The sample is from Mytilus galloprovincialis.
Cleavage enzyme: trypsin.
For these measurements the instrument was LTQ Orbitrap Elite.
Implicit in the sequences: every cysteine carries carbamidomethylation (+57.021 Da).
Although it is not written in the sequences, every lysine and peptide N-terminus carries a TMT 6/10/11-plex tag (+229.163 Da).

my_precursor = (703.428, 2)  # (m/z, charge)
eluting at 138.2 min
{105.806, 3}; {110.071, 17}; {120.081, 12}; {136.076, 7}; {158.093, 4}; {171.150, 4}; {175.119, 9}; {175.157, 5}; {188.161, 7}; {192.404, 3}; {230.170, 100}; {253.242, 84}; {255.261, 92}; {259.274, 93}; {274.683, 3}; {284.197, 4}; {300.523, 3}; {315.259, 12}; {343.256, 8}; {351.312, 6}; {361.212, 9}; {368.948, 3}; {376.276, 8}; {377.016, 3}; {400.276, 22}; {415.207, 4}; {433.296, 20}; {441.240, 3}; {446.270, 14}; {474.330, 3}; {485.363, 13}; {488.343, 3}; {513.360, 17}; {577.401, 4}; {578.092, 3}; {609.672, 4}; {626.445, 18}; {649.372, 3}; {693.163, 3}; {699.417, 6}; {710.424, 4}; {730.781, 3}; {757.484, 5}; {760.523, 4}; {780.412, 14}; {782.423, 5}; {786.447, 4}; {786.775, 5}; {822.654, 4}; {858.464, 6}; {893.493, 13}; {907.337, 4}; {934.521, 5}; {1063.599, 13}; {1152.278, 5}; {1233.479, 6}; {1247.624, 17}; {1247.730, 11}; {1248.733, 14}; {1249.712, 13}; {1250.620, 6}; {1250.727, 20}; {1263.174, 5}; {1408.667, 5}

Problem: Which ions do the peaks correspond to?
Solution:
- cleaved tag, 230.170
- b2, 400.276
- y2, 433.296
- b4, 626.445
- b3, 513.360
- y5, 780.412
- y8, 1063.599
- a3, 485.363
- y6, 893.493
- a1, 315.259
- b1, 343.256
- y1, 376.276
- b5, 757.484
- y4, 649.372

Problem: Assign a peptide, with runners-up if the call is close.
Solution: {"IGIIMTDGK": 0.99}